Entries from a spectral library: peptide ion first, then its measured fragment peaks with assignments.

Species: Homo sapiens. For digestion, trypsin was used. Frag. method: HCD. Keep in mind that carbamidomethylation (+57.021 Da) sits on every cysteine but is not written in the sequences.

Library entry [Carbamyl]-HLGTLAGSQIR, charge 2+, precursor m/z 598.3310
902.5057   1000 [y9]
110.0718   737 [imm(H)]
181.0722   639 [b1]
1015.5905   552 [y10]
153.0773   425 [a1]
631.3525   392 [y6]
223.1557   358
251.1505   346
744.4380   254 [y7]
560.3161   249 [y5]
175.1190   239 [y1]
417.1884   220
845.4845   206 [y8]
120.0812   173
576.8292   162
334.1511   151
249.1350   148
219.1492   139
294.1561   138 [b2]
288.2030   120 [y2]
430.2956   112
942.4713   94
141.1023   80
705.3234   78
247.1456   77
136.0759   74
884.4979   67 [y9-H2O]
324.1455   67
435.1996   65
275.1252   62
641.3265   61
694.3530   61
129.1025   56
531.2803   56
1079.5317   55
567.8246   54
351.1758   53 [b3]
277.1300   51
158.0928   51 [y1-NH3]
290.1623   50
159.0920   50
138.0663   50
271.1774   49 [y2-NH3]
841.4196   45
376.1867   44
306.1558   40
503.2915   39 [y4]
222.3968   38
502.2780   38
997.5819   38 [y10-H2O]
101.0714   35 [imm(Q)]
580.8109   34
520.2855   32
434.2134   32 [b4-H2O]
391.2108   32
308.1708   31
412.2836   30
581.2944   30
530.2709   29
389.1920   28
266.1610   27 [a2]
409.2150   25
548.2888   25
858.4883   24
147.1120   24
178.1339   17
608.7952   17
417.2484   16
540.2680   16
580.2988   16
827.4706   15 [y8-H2O]
130.0656   15
258.1001   15
998.5611   15 [y10-NH3]
136.0510   14
112.0871   14 [imm(R-NH3)]
614.3210   14 [y6-NH3]
153.0636   14
407.2058   14
239.1143   13
1025.5735   13
865.4404   13
215.1387   13 [int TL]
273.1200   12 [int GSQ]
452.2245   12 [b4]
229.1189   12
130.0866   12
381.2244   12
693.3342   12
701.8287   11
307.1183   11
1062.5103   11
437.2277   11
547.2979   11 [b5-H2O]
579.3421   11
429.2469   11
559.3143   11
355.1594   11
143.1186   11
226.1179   10
Estimated confidence: 0.99

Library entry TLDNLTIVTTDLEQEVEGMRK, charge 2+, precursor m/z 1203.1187
1535.7380   1000 [y13]
1634.8083   889 [y14]
557.2936   416 [b5]
640.3309   408 [b6-H2O]
444.2090   381 [b4]
753.4142   370 [b7-H2O]
1848.9408   336 [y16]
491.2764   328 [y4]
1434.6886   321 [y12]
1747.8899   318 [y15]
1218.6151   310 [y10]
539.2834   271 [b5-H2O]
1333.6416   267 [y11]
623.3038   266
641.3182   261 [b6-NH3]
187.1443   241 [a2]
658.3403   239 [b6]
426.1985   237 [b4-H2O]
1194.6053   217 [precursor-NH3++]
620.3189   215 [y5]
736.3899   215
215.1393   215 [b2]
976.4886   211 [y8]
529.2987   206 [a5]
622.3200   200
540.2652   178 [b5-NH3]
1105.5310   169 [y9]
343.1619   159 [int LDN]
719.3874   155 [y6]
771.4243   144 [b7]
330.1656   141 [b3]
1062.5856   140
1039.0369   132 [y18++ iso1]
852.4828   129 [b8-H2O]
522.2556   122
925.4727   116 [y16++ iso1]
853.4723   115 [b8-NH3]
512.2716   112
735.4045   112
230.0771   110 [int DN]
427.1795   107 [b4-NH3]
1061.5834   106
848.4308   104 [y7]
870.4946   99 [b8]
311.1717   95 [int NLT-H2O]
924.9711   88 [y16++]
409.1715   88
982.0121   85
303.2140   85 [y2]
228.1344   83 [int NL]
1194.1062   83 [precursor-H2O++]
424.2564   83
1038.5441   82 [y18++]
1518.7163   79 [y13-NH3]
329.1817   79 [int NLT]
1096.0480   78 [y19++]
1407.6340   76
605.2937   75
835.4600   74
739.3995   73
399.1879   73
1617.7880   69 [y14-NH3]
527.2466   69
1343.5906   65
510.2209   64
874.9509   61 [y15++ iso1]
1506.7113   54
613.3198   53
874.4474   51 [y15++]
1342.5931   51
1186.6012   49
1517.7251   49 [y13-H2O]
1230.5162   48
175.1189   47
740.3927   46
725.4198   46
509.2373   46
416.2141   46 [a4]
200.1393   45 [int NL-CO]
726.4081   44
110.0717   44
613.3892   44
456.2445   44 [int LDNL]
258.1453   43
757.4113   43
708.3925   43
283.2014   42
511.2868   42
526.2885   41
595.3102   40
494.2623   40
1152.5929   40 [y20++]
971.5421   38 [b9]
298.1764   38
953.5370   33 [b9-H2O]
312.1539   32 [b3-H2O]
129.1023   25 [y1-H2O]
656.3610   25
834.4750   24
1082.4412   24
Estimated confidence: 0.99

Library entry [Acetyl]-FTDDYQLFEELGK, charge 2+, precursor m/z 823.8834
120.0809   1000 [imm(F)]
722.3717   392 [y6]
835.4553   357 [y7]
204.1342   331 [y2]
249.1233   250 [int FE-CO]
317.2180   206 [y3]
346.1398   201
963.5145   199 [y8]
1126.5768   196 [y9]
575.3030   193 [y5]
946.4893   191 [y8-NH3]
245.0766   187
356.1078   171
231.1127   169
446.2607   156 [y4]
521.1870   151 [b4]
277.1176   132 [int FE]
392.1447   117
519.1707   109
133.0605   100
129.1022   98 [y1-H2O]
136.0757   97 [imm(Y)]
428.2507   92 [y4-H2O]
1370.6451   83
147.1124   78 [y1]
292.1292   70 [int YQ]
408.1400   65
227.0663   62
557.2920   60 [y5-H2O]
656.2505   60
945.5015   59 [y8-H2O]
503.1751   57 [b4-H2O]
493.1949   56 [a4]
638.2427   51
475.1790   47
639.2310   46
1481.6577   46
1255.6140   46
130.0862   45 [y1-NH3]
294.2422   45
621.4068   45
230.1135   44
519.2448   43 [int LFEE]
457.1712   42
103.0545   41
406.1600   40 [b3]
252.1336   40
647.2275   40
186.1237   39 [y2-H2O]
328.1150   38
246.1443   36
403.1604   36
912.4556   35
159.0914   35
169.0968   34
215.1390   33
217.0817   32 [int TD]
110.0714   32
187.1440   30
473.1656   30
199.0715   29 [int TD-H2O]
311.1379   29
270.1457   29
522.1835   27 [int DDYQ]
170.1168   19
817.4348   18
501.2297   18
683.8789   18
491.1789   18
141.1017   18
907.1524   18
494.1905   17
925.3920   15 [b7]
928.4703   15
794.2886   15
372.1838   15
760.3072   15
684.2496   14 [b5]
1372.6324   14
815.3730   14 [precursor-NH3++]
476.1755   13
213.1603   13
275.1009   13
603.3004   13
547.8085   13
1092.5304   13
683.3586   13
317.1837   13
633.3321   13
879.4091   13
416.7532   13
666.2354   13 [b5-H2O]
171.1490   13
349.1549   13
133.0861   13
575.2180   12
187.1073   12 [y2-NH3]
101.0714   12 [imm(Q)]
647.3225   12
102.0552   12 [imm(E)]
Estimated confidence: 0.99

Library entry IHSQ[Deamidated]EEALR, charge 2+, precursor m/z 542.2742
833.3990   1000 [y7]
251.1499   667 [b2]
485.7325   571 [y8++]
166.0610   337
476.7277   279 [y8-H2O++]
199.1803   249
110.0714   247 [imm(H)]
234.1235   234
860.3179   232
533.2700   194 [precursor-H2O++]
136.0755   145
746.3664   142 [y6]
175.1189   137 [y1]
223.1553   135 [a2]
731.2766   129
227.1755   102
948.4498   86
647.2994   85
304.1623   80
166.0850   79
815.3906   73 [y7-H2O]
488.2801   60 [y4]
359.2408   60 [y3]
225.0975   56 [int HS]
338.1806   56 [b3]
617.3253   55 [y5]
722.2748   52
295.1656   50
524.7573   48
842.3051   48
919.4062   47
548.2299   46
120.0811   44
221.0921   44
421.6588   35
129.1025   33
178.1340   33
320.1724   32 [b3-H2O]
704.2655   30
143.1178   29
416.1710   28
233.1654   28
158.0922   26 [y1-NH3]
430.6647   26
129.0661   25
862.3922   25
216.0973   24
487.2151   24
973.4037   24
156.0765   24
304.1322   23
593.2353   22
187.1076   22
182.0811   22
970.4549   22 [y8]
138.0660   22
243.1339   21
101.0713   20
147.1138   20
386.1402   20
193.0971   20
662.8243   19
130.0865   19
545.2119   18
171.1128   12
272.1720   12
646.3124   12
843.3890   11
910.4420   11
832.4179   11
294.1467   11
498.2695   11
796.3416   11 [b7]
207.1597   11
Estimated confidence: 0.99

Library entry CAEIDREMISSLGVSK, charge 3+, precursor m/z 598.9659
199.1811   1000
782.4087   872 [y14++]
204.0809   829 [a2]
104.0536   486 [imm(M)]
234.1456   452 [y2]
120.0814   451
677.3854   417 [y7]
717.8865   387 [y13++]
232.0757   367 [b2]
133.0435   356 [a1]
147.1134   353 [y1]
129.1028   337 [y1-H2O]
817.9258   312 [y15++]
187.0713   271
592.9609   268 [precursor-H2O+++]
141.0663   266
110.0720   261
361.1187   260 [b3]
585.3398   250
773.4004   247 [y14-H2O++]
661.3458   234 [y12++]
385.2202   233 [int IDR]
227.1759   230
390.2357   208 [y4]
130.0868   206 [y1-NH3]
101.0717   196
159.0917   196
831.4142   193
830.4215   182
102.0557   177 [imm(E)]
187.0537   175
159.0766   158
248.1614   152
183.1499   148
1005.4122   146 [b8]
716.3798   138
113.0716   137
216.1342   127 [y2-H2O]
767.3387   126
790.4708   122 [y8]
603.8333   121 [y11++]
437.6905   121 [b7++]
136.0762   113
215.1393   112 [int EI-CO]
367.2097   112
201.1239   110 [int IS]
723.8651   109
465.2139   104
590.3555   101 [y6]
723.3601   100
942.4482   95
559.2706   94
130.0504   93
941.4586   91
945.4297   89
857.3439   86 [b7-NH3]
558.7728   82
239.1151   79
212.1036   79
503.3215   78 [y5]
258.1447   78 [int SLG]
874.3657   76 [b7]
1074.4720   75
801.3782   73
173.1289   72 [int IS-CO]
243.1340   71 [int EI]
471.2328   70
594.2690   68 [b10-H2O++]
907.4134   68
916.4288   66
215.0492   65
537.7426   65
1118.5135   64
1330.6636   64
1017.9728   63
988.3885   63 [b8-NH3]
587.3126   62
169.0610   60
924.4400   60
244.1082   59
930.4202   58
665.3207   58
813.3957   57
673.3109   56
1056.4637   54
1205.5085   54
664.8223   54
958.4861   53
157.1339   52
827.4077   52
333.2132   52 [y3]
690.8608   51
1231.6101   51
503.2108   51 [b8++]
498.3090   51
528.7338   51
1302.6469   50
852.4052   49
989.4401   49
664.3224   49
Estimated confidence: 0.99